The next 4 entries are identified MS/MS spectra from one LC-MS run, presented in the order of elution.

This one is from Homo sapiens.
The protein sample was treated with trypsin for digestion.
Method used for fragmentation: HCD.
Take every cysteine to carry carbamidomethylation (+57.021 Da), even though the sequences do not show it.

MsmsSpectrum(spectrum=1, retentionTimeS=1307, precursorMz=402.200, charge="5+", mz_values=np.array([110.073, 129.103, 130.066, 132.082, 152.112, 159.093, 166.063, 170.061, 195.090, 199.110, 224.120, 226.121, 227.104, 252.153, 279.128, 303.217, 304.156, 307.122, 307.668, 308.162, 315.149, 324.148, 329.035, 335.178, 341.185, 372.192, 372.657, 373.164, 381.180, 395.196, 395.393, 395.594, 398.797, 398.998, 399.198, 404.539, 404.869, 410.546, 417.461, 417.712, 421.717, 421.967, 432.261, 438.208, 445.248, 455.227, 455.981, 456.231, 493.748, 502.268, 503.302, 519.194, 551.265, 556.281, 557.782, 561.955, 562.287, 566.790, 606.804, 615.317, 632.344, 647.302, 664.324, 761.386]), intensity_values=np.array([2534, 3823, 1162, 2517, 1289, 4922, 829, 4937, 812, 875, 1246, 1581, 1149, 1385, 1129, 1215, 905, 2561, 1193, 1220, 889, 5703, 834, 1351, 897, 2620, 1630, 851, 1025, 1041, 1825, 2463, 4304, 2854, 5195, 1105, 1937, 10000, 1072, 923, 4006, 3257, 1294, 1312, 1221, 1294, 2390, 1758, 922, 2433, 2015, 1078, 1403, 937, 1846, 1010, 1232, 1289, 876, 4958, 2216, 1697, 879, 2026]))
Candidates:
#1 WHPDKNPENKEEAERK	90%
PTMs: none
Bonds covered: 11 of 15
Order taken from the database: W1-H2, P3-K5, R15-K16
Peak identities:
- 303.217: y(2)
- 152.112: y(2)^2
- 432.261: y(3)
- 503.302: y(4)
- 252.153: y(4)^2
- 632.344: y(5)
- 761.386: y(6)
- 445.248: y(7)^2
- 502.268: y(8)^2
- 335.178: y(8)^3
- 566.790: y(9)^2
- 615.317: y(10)^2
- 410.546: y(10)^3
- 561.955: y(14)^3
- 324.148: b(2)
- 664.324: b(5)
- 129.103: y(1)-H2O
- 307.668: y(5)-H2O^2
- 308.162: y(5)-NH3^2
- 372.192: y(6)-H2O^2
- 493.748: y(8)-NH3^2
- 557.782: y(9)-H2O^2
- 606.804: y(10)-NH3^2
- 647.302: b(5)-NH3
- 381.180: b(6)-NH3^2
- 398.797: prec-NH3^5
- 199.110: int. PE-CO
- 227.104: int. PE
- 341.185: int. PDK
- 455.227: int. PDKN
- 110.073: imm(H)
- 159.093: imm(W)
- 398.998: prec-NH3^5 M+1
- 399.198: prec-NH3^5 M+2
- 562.287: y(14)^3 M+1

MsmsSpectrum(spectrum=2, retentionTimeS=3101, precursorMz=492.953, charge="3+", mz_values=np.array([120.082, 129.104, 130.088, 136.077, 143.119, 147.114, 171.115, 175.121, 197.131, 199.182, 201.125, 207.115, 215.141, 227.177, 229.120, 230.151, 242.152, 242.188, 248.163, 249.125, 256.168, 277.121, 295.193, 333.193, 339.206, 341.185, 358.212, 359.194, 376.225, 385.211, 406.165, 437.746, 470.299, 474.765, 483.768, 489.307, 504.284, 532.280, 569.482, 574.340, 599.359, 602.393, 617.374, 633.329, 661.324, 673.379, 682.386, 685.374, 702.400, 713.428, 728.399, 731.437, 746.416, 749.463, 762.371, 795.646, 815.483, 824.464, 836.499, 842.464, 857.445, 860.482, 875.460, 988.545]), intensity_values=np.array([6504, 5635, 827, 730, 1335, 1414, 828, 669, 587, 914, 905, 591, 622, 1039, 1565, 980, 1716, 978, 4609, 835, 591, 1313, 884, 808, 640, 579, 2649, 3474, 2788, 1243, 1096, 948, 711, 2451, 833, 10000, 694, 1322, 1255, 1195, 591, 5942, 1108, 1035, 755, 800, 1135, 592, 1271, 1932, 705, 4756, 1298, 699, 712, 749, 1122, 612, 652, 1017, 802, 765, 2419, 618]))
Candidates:
#1 IKVEFEELLQTK	99%
PTMs: none
Bonds covered: 10 of 11
Order taken from the database: V3-E4
Peak identities:
- 147.114: y(1)
- 248.163: y(2)
- 376.225: y(3)
- 489.307: y(4)
- 602.393: y(5)
- 731.437: y(6)
- 860.482: y(7)
- 504.284: y(8)^2
- 682.386: y(11)^2
- 242.188: b(2)
- 470.299: b(4)
- 617.374: b(5)
- 746.416: b(6)
- 875.460: b(7)
- 988.545: b(8)
- 129.104: y(1)-H2O
- 130.088: y(1)-NH3
- 230.151: y(2)-H2O
- 358.212: y(3)-H2O
- 359.194: y(3)-NH3
- 713.428: y(6)-H2O
- 842.464: y(7)-H2O
- 673.379: y(11)-H2O^2
- 599.359: b(5)-H2O
- 728.399: b(6)-H2O
- 857.445: b(7)-H2O
- 199.182: int. LL-CO
- 201.125: int. VE-CO
- 227.177: int. LL
- 229.120: int. VE
- 242.152: int. LQ
- 249.125: int. EF-CO
- 277.121: int. EF
- 406.165: int. EFE
- 120.082: imm(F)

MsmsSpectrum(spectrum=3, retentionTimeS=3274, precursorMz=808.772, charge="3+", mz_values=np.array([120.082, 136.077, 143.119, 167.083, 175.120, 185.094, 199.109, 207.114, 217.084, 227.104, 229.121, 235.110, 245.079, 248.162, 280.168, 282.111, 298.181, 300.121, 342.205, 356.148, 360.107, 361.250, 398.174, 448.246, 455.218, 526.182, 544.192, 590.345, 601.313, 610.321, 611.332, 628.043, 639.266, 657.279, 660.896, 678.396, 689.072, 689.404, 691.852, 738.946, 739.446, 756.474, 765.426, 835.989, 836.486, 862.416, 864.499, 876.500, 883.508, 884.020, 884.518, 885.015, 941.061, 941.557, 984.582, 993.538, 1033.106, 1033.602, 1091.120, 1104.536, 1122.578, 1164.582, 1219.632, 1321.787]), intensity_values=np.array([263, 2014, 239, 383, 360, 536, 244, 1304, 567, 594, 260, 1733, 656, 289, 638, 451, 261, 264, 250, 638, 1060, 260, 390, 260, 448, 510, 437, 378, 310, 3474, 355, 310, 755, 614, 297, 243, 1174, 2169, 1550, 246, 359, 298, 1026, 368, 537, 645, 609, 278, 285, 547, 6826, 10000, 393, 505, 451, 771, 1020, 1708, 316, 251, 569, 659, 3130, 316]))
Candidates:
#1 DEDPSLPGHRPPIWAIQVQLR	99%
PTMs: none
Bonds covered: 10 of 20
Order taken from the database: D1-E2, G8-H9, P11-A15, I16-L20
Peak identities:
- 175.120: y(1)
- 756.474: y(6)
- 660.896: y(11)^2
- 738.946: y(12)^2
- 835.989: y(14)^2
- 884.518: y(15)^2
- 941.061: y(16)^2
- 984.582: y(17)^2
- 1033.106: y(18)^2
- 689.072: y(18)^3
- 245.079: b(2)
- 360.107: b(3)
- 544.192: b(5)
- 657.279: b(6)
- 739.446: y(6)-NH3
- 526.182: b(5)-H2O
- 639.266: b(6)-H2O
- 217.084: a(2)
- 280.168: int. PSL-H2O
- 282.111: int. DPS-H2O
- 298.181: int. PSL
- 300.121: int. DPS
- 448.246: int. PGHR
- 689.404: y(18)^3 M+1
- 836.486: y(14)^2 M+1
- 885.015: y(15)^2 M+1
- 941.557: y(16)^2 M+1
- 1033.602: y(18)^2 M+1

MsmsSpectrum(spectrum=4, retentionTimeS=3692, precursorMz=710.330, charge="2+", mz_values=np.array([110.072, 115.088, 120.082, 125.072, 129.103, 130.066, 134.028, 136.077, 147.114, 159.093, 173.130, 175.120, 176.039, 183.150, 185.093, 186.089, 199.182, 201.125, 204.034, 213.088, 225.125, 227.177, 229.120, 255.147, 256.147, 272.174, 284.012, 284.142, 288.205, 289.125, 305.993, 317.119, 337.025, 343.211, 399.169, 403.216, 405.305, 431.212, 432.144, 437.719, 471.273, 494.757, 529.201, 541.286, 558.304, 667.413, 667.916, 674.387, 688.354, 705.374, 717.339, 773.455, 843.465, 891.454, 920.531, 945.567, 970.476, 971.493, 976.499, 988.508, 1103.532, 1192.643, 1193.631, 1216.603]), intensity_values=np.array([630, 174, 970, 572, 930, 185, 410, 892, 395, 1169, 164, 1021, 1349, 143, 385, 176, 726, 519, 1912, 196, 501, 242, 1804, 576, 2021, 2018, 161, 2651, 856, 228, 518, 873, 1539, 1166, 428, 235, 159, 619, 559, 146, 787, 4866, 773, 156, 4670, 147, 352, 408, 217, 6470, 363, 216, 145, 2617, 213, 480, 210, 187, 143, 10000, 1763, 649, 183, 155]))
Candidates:
#1 (+43.01)-CIDPWFSQAPR	99%
PTMs: carbamylation on the N-terminus
Bonds covered: 9 of 10
Order taken from the database: C1-I2
Peak identities:
- 175.120: y(1)
- 272.174: y(2)
- 343.211: y(3)
- 471.273: y(4)
- 558.304: y(5)
- 705.374: y(6)
- 891.454: y(7)
- 988.508: y(8)
- 494.757: y(8)^2
- 1103.532: y(9)
- 255.147: y(2)-NH3
- 437.719: y(7)-NH3^2
- 185.093: int. DP-CO
- 201.125: int. ID-CO
- 213.088: int. DP
- 229.120: int. ID
- 256.147: int. PW-CO
- 284.142: int. PW
- 399.169: int. DPW
- 431.212: int. PWF
- 717.339: int. PWFSQA
- 120.082: imm(F)
- 159.093: imm(W)